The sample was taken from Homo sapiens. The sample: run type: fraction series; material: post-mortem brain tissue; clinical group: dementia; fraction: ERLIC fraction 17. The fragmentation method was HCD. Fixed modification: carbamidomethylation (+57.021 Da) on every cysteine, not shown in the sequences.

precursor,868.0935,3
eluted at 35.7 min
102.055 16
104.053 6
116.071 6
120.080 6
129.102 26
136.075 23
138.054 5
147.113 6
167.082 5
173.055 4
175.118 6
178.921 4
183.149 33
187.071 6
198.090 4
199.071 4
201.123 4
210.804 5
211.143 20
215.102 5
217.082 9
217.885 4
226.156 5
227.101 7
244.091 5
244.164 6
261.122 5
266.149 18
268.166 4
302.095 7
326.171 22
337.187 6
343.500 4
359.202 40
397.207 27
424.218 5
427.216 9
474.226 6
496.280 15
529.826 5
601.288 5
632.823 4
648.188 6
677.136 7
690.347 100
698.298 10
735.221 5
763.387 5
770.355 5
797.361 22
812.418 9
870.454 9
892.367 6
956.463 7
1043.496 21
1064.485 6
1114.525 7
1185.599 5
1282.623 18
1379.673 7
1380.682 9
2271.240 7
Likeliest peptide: DGEPIDAVPLSEPPAASSGPLQDSRP [99%]
Modified residues: none
Calculated monoisotopic mass: 2601.2558 Da
Error: +1.1 ppm
Source protein: Immunoglobulin superfamily member 21 (IGSF21, Q96ID5)
Protein positions: 186-211
Taxon: Homo sapiens
Peak labels: 690.35 y14(2+), 359.20 y3, 397.21 int(GEPI), 797.36 b8, 326.17 int(PID), 1043.50 y10, 1282.62 y13, 266.15 int(PPA), 102.06 imm(E), 698.30 b7, 1380.68 y14+i, 427.22 int(PLSE), 812.42 y7, 1379.67 y14, 1114.53 y11, 302.10 b3, 956.46 y9, 116.07 y1, 474.23 y4, 424.22 int(PPAAS), 1185.60 y12, 268.17 int(AVP), 173.06 b2, 632.82 y13-H2O(2+)